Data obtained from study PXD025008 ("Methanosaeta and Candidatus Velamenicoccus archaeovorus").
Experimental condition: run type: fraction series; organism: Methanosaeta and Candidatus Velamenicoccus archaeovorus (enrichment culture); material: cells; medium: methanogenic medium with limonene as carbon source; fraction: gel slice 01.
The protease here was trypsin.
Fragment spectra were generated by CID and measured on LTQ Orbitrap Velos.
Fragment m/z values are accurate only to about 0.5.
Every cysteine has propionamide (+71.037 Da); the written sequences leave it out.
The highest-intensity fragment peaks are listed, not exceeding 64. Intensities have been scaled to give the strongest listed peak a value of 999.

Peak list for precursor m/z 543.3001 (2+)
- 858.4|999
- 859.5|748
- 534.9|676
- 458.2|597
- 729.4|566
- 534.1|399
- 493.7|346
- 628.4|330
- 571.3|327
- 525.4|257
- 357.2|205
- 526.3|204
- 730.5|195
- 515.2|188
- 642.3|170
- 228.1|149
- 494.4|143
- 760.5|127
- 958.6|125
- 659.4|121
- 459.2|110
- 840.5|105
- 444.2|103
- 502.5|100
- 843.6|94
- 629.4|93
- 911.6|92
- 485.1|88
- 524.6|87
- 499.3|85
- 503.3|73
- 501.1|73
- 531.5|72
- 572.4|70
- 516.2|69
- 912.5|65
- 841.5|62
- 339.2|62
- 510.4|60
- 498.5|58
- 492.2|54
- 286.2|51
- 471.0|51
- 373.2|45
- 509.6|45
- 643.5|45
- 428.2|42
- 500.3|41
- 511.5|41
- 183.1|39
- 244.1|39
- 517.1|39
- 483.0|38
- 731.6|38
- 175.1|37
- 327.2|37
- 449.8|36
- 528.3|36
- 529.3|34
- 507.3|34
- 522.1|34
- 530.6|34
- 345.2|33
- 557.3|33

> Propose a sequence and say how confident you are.
VKESALPADR (99%)

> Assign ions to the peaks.
175.1 y(1) +R
458.2 y(4) +PAD
571.3 y(5) +L
286.2 y(5)(2+)
642.3 y(6) +A
729.4 y(7) +S
858.4 y(8) +E
493.7 y(9)(2+) +K
228.1 b(2) +VK
357.2 b(3) +E
444.2 b(4) +S
515.2 b(5) +A
628.4 b(6) +L
911.6 b(9) +PAD
840.5 y(8)-H2O
339.2 b(3)-H2O
534.1 prec-H2O(2+)
459.2 y(4)+i
516.2 b(5)+i
572.4 y(5)+i
629.4 b(6)+i
643.5 y(6)+i
730.5 y(7)+i
912.5 b(9)+i

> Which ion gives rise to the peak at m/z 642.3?
m/z 642.3 = y(6); the last 6 residues (ALPADR), charge 1+.

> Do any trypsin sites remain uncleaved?
missed=1; after K2.

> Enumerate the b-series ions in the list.
b2, b3, b4, b5, b6 and b9.

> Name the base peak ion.
For m/z 858.4, the assignment is y(8): the last 8 residues (ESALPADR), charge 1+.